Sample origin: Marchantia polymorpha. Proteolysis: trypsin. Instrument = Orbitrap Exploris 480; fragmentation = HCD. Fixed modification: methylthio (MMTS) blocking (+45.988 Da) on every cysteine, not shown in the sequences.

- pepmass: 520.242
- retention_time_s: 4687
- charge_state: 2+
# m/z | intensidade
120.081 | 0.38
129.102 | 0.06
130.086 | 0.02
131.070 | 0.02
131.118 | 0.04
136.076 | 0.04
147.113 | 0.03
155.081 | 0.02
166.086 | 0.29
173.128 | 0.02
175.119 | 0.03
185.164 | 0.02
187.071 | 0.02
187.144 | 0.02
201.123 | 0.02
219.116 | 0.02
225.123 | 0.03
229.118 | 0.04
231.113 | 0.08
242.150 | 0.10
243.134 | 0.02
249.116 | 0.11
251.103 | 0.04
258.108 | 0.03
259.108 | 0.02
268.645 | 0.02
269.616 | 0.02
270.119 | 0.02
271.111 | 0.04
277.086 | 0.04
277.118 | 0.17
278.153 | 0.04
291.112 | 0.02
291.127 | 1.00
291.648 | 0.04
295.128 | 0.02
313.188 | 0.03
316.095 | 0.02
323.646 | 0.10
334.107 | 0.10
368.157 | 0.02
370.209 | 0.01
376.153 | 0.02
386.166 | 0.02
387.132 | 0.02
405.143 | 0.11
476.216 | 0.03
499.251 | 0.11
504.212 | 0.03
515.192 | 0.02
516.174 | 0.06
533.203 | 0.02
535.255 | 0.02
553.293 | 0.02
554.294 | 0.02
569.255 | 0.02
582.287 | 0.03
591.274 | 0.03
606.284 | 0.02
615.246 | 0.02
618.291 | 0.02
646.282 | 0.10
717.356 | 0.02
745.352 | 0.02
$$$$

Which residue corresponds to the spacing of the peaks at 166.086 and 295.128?
The two peaks differ by 129.042; this matches glutamate (E), residue mass 129.043.

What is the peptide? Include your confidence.
IQAGEM(ox)VEF
How sure: 0.99
Not ruled out: nothing close

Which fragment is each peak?
y(1)+ +F = 166.086, y(2)+ +E = 295.128, b(2)+ +IQ = 242.150, b(3)+ +A = 313.188, b(4)+ +G = 370.209, b(5)+ +E = 499.251, b(6)+ +M(ox) = 646.282, b(7)+ +V = 745.352, y(2)-H2O+ = 277.118, b(2)-NH3+ = 225.123, b(6)-CH4SO+ = 582.287, a(6)+ = 618.291, a(7)+ = 717.356, internal-AGE = 258.108, internal-GEM(ox)-H2O = 316.095, internal-GEM(ox) = 334.107, internal-EM(ox)V = 376.153, internal-QAGE = 386.166, internal-AGEM(ox) = 405.143, imm(F) = 120.081

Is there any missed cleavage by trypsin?
There are none.

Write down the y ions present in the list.
y1 and y2.

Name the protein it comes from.
ATP synthase subunit alpha, mitochondrial (ATPA, P26854), residues 48 to 56.